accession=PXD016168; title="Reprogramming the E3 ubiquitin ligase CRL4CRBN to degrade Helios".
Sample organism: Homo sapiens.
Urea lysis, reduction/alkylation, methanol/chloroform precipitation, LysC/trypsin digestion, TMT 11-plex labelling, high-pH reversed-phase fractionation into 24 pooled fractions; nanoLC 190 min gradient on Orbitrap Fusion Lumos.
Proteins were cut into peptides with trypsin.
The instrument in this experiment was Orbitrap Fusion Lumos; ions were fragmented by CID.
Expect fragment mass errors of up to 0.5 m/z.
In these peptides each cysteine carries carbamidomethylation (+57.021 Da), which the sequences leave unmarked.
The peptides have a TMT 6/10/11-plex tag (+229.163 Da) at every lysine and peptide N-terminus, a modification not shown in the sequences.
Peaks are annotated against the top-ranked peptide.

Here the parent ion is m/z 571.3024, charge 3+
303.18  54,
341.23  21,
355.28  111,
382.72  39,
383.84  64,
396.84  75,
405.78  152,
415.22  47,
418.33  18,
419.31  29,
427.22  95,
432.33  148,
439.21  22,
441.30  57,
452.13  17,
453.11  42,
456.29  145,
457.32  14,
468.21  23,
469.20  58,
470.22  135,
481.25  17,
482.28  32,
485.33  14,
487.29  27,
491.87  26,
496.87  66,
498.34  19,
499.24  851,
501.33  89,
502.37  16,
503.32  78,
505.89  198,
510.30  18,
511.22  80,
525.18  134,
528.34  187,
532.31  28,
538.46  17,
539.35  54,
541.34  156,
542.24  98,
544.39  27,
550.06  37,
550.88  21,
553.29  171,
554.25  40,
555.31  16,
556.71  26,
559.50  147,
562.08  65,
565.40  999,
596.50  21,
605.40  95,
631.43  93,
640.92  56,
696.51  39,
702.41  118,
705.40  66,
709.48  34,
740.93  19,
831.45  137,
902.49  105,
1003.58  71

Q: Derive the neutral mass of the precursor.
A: The value is 1710.885 Da, the product of (m/z − 1.00728) and 3.

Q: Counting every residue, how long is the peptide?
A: Length: 15 residues.

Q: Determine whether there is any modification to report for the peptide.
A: No modification to report.

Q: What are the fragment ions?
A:
ion	m/z
y3 +AGR	303.18
y4 +E	432.33
y5 +A	503.32
y6 +Q	631.43
y7 +A	702.41
y8 +E	831.45
y9 +A	902.49
y10 +T	1003.58
b3 +VTA	501.33
b5 +AH	709.48
b5^2+	355.28
b6^2+ +T	405.78
b7^2+ +A	441.30
b8^2+ +E	505.89
b9^2+ +A	541.34
b10^2+ +Q	605.40
b11^2+ +A	640.92
b12^2+ +E	705.40
y4-NH3	415.22
a4	544.39
parent-H2O^3+	565.40
b3 13C	502.37

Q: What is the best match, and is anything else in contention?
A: {"VTAAHTAEAQAEAGR": 0.99}